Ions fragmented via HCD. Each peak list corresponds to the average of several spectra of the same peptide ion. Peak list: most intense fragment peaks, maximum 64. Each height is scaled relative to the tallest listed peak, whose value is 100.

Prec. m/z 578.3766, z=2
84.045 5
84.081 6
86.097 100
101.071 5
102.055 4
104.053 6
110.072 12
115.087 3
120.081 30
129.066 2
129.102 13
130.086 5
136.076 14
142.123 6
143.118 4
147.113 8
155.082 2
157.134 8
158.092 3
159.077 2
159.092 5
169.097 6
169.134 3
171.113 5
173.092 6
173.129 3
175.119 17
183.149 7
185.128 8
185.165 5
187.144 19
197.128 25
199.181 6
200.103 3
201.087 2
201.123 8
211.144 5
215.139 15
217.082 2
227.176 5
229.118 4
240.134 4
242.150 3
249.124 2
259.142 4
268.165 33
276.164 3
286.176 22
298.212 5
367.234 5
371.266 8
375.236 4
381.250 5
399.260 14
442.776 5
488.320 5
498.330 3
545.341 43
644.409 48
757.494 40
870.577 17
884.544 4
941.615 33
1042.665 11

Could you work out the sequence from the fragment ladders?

Precursor m/z = 578.3766, charge = 2+, neutral mass = 1154.739 Da.

y series, read from the C-terminus, starting from water plus a proton (19.018):
y1 175.119: +156.101 = R
y2 276.164: +101.045 = T
y3 375.236: +99.072 = V
y4 488.320: +113.084 = L/I
y5 545.341: +57.021 = G
y6 644.409: +99.068 = V
y7 757.494: +113.085 = L/I
y8 870.577: +113.083 = L/I
y9 941.615: +71.038 = A
y10 1042.665: +101.050 = T
Step from the final y ion to the whole peptide (MH+): 113.08 = L/I

From the N-terminus, the b series, with one proton (1.007) as its origin:
b2 215.139: +214.132 = a gap consistent with L/I + T
b3 286.176: +71.037 = A
b4 399.260: +113.084 = L/I

The peptide that matches is ITALLVGIVTR, with a calculated mass of 1154.739 Da. The steps do not tell L from I, so the letters chosen there are not shown by the ladders.

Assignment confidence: 0.99
Interpreted peaks:
| m/z | ion |
|---|---|
| 86.097 | imm. L/I |
| 644.409 | y6 |
| 545.341 | y5 |
| 757.494 | y7 |
| 941.615 | y9 |
| 268.165 | b3-18 |
| 197.128 | b2-18 |
| 286.176 | b3 |
| 187.144 | a2 |
| 175.119 | y1 |
| 870.577 | y8 |
| 215.139 | b2 |
| 399.260 | b4 |
| 1042.665 | y10 |
| 185.128 | int. AL |
| 157.134 | int. AL-28 |
| 201.123 | int. VT |
| 371.266 | a4 |
| 199.181 | int. LL-28 |
| 173.092 | int. TA |
| 171.113 | int. GI |
| 227.176 | int. LL |
| 381.250 | b4-18 |
| 298.212 | int. ALL |
| 488.320 | y4 |
| 375.236 | y3 |
| 143.118 | int. GI-28 |
| 259.142 | y2-17 |
| 173.129 | int. VT-28 |
| 276.164 | y2 |
| 158.092 | y1-17 |
| 155.082 | int. TA-18 |